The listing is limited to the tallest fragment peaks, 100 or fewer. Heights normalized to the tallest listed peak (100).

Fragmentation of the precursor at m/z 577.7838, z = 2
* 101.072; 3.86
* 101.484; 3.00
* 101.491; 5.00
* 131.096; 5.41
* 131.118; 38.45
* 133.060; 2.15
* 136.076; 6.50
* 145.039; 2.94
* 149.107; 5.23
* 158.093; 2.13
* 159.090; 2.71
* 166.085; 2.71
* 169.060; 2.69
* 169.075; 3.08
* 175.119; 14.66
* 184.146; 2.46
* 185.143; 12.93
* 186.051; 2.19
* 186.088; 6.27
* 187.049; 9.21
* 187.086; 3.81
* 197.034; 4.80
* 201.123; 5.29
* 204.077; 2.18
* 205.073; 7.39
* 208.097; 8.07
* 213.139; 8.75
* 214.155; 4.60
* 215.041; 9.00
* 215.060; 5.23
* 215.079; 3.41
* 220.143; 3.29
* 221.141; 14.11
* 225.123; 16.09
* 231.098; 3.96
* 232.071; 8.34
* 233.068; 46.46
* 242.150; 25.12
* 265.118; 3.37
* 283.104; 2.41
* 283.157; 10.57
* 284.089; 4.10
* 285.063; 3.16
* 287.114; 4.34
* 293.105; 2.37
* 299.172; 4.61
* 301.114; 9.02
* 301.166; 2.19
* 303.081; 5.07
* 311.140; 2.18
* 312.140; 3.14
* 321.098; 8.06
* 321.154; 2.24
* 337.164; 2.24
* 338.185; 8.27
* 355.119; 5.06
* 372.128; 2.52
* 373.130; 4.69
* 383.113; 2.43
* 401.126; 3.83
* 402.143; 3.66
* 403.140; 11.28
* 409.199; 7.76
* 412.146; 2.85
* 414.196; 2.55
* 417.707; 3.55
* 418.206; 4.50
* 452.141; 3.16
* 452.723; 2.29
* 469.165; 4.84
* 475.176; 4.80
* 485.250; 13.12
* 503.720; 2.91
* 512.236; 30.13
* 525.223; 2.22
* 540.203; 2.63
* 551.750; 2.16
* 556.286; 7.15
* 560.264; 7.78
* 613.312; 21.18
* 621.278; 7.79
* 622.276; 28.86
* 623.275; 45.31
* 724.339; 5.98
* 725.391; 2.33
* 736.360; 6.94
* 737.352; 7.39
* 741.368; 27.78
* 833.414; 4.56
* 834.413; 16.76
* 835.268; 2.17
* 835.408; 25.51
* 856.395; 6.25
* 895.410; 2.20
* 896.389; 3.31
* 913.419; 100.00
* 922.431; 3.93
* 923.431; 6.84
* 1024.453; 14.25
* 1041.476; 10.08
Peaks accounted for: y1 +R at 175.119, y2 +Y at 338.185, y3 +F at 485.250, y4 +A at 556.286, y5 +G at 613.312, y6 +Q at 741.368, y7 +D at 856.395, y8 +G at 913.419, y9 +Q at 1041.476, b2 +IQ at 242.150, b3 +G at 299.172, b4 +D at 414.196, y1-NH3 at 158.093, y2-NH3 at 321.154, y6-NH3 at 724.339, y8-H2O at 895.410, y8-NH3 at 896.389, y9-NH3 at 1024.453, y9-H2O++ at 512.236, b2-NH3 at 225.123, a2 at 214.155, QGD internal at 301.114, Q immonium at 101.072, Y immonium at 136.076
Ranked matches:
1) IQGDQGAFYR, secure
Mods: none | Molecular formula: C51H75N15O16 | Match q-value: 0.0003 | Observed mass: 1153.553 Da

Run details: In terms of species, the sample is from Physcomitrium patens. Experimental condition: material: protonema; treatment: high light; time: 1 h; mixed genotypes: wild type background (plastid roGFP2 sensor line) and gr1 knockout. The enzyme used for digestion was trypsin. The measurements used Q Exactive as the mass spectrometer and HCD for fragmentation.